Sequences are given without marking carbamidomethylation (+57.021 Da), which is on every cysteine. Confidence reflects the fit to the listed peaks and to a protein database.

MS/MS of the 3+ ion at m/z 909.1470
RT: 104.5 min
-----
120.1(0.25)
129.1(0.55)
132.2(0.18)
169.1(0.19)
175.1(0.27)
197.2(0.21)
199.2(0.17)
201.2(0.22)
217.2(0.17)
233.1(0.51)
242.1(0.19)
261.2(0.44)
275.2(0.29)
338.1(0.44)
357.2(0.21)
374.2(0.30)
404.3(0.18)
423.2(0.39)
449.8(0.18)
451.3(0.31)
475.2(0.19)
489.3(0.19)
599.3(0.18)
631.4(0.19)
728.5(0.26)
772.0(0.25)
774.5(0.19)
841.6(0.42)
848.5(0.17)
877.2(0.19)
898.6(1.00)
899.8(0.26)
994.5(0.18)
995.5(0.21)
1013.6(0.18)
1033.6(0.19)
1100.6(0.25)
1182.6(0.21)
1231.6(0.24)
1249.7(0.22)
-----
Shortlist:
  DLKPVVEM(ox)GPDALIMSDPGLIMLVR, probability 90%
Elemental formula: C120H205N29O36S3; Calculated monoisotopic mass: 2724.4264 Da; Error: -2.7 ppm; Matched intensity: 31%; Backbone bonds with an ion: 9 of 24; Residues whose order the peaks leave open: D1-K3, P4-M8, G9-D11, A12-I14, P18-L20, I21-V24
Peak identities:
-----
120.1(0.25) ?
129.1(0.55) ?
132.2(0.18) ?
169.1(0.19) ?
175.1(0.27) y1
197.2(0.21) ?
199.2(0.17) ?
201.2(0.22) a2
217.2(0.17) ?
233.1(0.51) ?
242.1(0.19) ?
261.2(0.44) ?
275.2(0.29) ?
338.1(0.44) ?
357.2(0.21) b3
374.2(0.30) ?
404.3(0.18) ?
423.2(0.39) ?
449.8(0.18) y8²⁺
451.3(0.31) ?
475.2(0.19) ?
489.3(0.19) ?
599.3(0.18) b11²⁺
631.4(0.19) y5
728.5(0.26) ?
772.0(0.25) ?
774.5(0.19) ?
841.6(0.42) ?
848.5(0.17) ?
877.2(0.19) ?
898.6(1.00) y8
899.8(0.26) y17²⁺
994.5(0.18) ?
995.5(0.21) y9-H2O
1013.6(0.18) y9
1033.6(0.19) ?
1100.6(0.25) y10
1182.6(0.21) ?
1231.6(0.24) y11
1249.7(0.22) ?
-----

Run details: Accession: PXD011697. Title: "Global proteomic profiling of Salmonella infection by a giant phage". Sample details: organism: Salmonella enterica serovar Typhimurium; material: cells; medium: M9CA medium with glucose. Proteins were cut into peptides with trypsin. MS used: Orbitrap Fusion Lumos. Fragment masses are of low resolution, good to about 0.5 m/z.